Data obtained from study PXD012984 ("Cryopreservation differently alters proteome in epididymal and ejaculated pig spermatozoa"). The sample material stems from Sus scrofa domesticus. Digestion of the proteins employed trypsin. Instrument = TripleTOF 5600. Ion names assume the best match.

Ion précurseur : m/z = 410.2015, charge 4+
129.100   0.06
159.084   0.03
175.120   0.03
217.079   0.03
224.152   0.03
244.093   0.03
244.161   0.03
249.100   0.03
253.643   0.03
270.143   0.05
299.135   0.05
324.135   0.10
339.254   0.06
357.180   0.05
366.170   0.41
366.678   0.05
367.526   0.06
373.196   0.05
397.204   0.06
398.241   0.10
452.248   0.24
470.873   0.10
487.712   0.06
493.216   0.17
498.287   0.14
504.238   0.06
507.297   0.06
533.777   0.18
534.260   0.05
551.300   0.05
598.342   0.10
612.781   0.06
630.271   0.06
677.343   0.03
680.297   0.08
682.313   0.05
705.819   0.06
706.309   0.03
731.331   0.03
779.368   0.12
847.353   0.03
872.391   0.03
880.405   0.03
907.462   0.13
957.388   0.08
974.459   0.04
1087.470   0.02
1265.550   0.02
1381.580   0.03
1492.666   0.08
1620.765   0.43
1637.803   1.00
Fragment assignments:
mz,ion
493.216,y3
630.271,y4
731.331,y5
366.170,y5++
487.712,y7++
612.781,y9++
705.819,y11++
470.873,y11+++
551.300,b5
907.462,b8
957.388,y7-NH3
1492.666,y12-NH3
397.204,b4-NH3
534.260,b5-NH3
357.180,LQD internal
Peptide matches: {"KVGEHLQDTHC(cam)WK": "99%"}
Modified residues: carbamidomethylation on C11
Chemical formula: C71H108N22O21S
Precursor mass error: -0.7 ppm
Intensity explained: 29%
Bond coverage: 7 of 12
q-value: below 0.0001
Precursor neutral mass: 1636.777 Da
Residues whose order the peaks leave open: K1-V2, G3-E4, Q7-D8, C11-K13